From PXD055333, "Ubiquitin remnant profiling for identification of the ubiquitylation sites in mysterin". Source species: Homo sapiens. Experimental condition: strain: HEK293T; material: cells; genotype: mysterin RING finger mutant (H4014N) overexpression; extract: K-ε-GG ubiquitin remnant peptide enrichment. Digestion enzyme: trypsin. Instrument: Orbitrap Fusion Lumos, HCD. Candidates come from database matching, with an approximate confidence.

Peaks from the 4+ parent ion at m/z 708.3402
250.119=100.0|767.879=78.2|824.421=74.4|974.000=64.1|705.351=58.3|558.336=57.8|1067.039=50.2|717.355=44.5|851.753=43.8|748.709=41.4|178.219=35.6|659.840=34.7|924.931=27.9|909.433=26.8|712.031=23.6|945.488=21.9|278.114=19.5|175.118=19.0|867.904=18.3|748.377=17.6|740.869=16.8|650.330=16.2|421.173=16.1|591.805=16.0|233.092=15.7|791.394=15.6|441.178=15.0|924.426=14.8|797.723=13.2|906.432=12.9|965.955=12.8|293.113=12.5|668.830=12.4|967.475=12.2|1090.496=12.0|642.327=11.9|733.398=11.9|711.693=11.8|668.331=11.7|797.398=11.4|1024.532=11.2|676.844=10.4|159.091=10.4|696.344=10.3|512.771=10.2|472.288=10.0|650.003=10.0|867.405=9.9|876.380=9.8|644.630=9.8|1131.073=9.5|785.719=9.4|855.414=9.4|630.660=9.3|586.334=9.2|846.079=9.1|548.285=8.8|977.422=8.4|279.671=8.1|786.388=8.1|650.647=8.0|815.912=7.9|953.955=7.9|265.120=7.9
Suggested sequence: NYYEQWGK(gg)LTDC(cam)VVMRDPASKR (0.99)
Monoisotopic mass: 2829.3327 Da
Error: -0.3 ppm
Bonds covered: 12 of 21
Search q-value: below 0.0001
Order taken from the database: N1-Y2, C12-D17, P18-K21
Peak assignments: 159.09 Imm-W | 175.12 y1 | 250.12 a2 | 265.12 YE-CO internal | 278.11 b2 | 279.67 y5++ | 293.11 YE internal | 421.17 YEQ internal | 441.18 b3 | 558.34 y5 | 630.66 y15+++ | 659.84 y11++ | 711.69 y17+++ | 712.03 y17+++ isotope | 717.36 y12++ | 767.88 y13++ | 797.40 y19+++ | 815.91 y14-NH3++ | 824.42 y14++ | 851.75 y20+++ | 945.49 y15++ | 974.00 y16++ | 1067.04 y17++ | 1131.07 y18++